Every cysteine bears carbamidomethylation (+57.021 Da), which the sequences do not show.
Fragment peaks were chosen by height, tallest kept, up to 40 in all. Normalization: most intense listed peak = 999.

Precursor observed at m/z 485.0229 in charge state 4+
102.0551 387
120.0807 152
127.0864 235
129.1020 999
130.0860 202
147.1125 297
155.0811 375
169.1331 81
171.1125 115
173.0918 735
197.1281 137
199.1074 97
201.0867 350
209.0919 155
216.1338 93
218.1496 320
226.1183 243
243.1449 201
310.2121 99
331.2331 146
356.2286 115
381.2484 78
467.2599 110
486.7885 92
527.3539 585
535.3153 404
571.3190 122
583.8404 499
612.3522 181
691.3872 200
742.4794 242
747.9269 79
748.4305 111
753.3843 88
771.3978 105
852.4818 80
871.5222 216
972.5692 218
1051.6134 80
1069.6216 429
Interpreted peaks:
- y1, 147.11
- y2, 218.15
- y3, 331.23
- y5, 527.35
- y7, 742.48
- y8, 871.52
- y9, 972.57
- y9^2+, 486.79
- y10, 1069.62
- y10^2+, 535.32
- y11^2+, 583.84
- y12^2+, 612.35
- y14^2+, 691.39
- y15^2+, 747.93
- y18^4+, 467.26
- b2, 201.09
- b8, 771.40
- y1-H2O, 129.10
- y1-NH3, 130.09
- y10-H2O, 1051.61
- b8-H2O, 753.38
- a2, 173.09
- GP-CO internal, 127.09
- GP internal, 155.08
- PV-CO internal, 169.13
- IG internal, 171.11
- PV internal, 197.13
- PT internal, 199.11
- SK internal, 216.13
- NK internal, 243.14
- PVI internal, 310.21
- NKI internal, 356.23
- PVIA internal, 381.25
- imm E, 102.06
- y15^2+ iso1, 748.43
Peptide: AENKIGTGPPTESKPVIAK, 99%
Calculated mass: 1936.0629 Da
Precursor error: -0.2 ppm
Intensity explained: 92%
Bond coverage: 14 of 18
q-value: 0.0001
Protein: Titin (TTN, Q8WZ42)
Location: 19299-19317
Protein's organism: Homo sapiens
Order not shown by the fragments: N3-K4, G6-T7, S13-K14, P15-V16

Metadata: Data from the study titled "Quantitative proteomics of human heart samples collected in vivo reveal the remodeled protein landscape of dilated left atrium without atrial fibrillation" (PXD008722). The sample analysed here came from Homo sapiens. Sample details: material: right atrium biopsy; clinical group: mitral valve regurgitation; fraction: 2. For digestion, trypsin was used. Acquisition details: instrument Q Exactive, fragmentation HCD.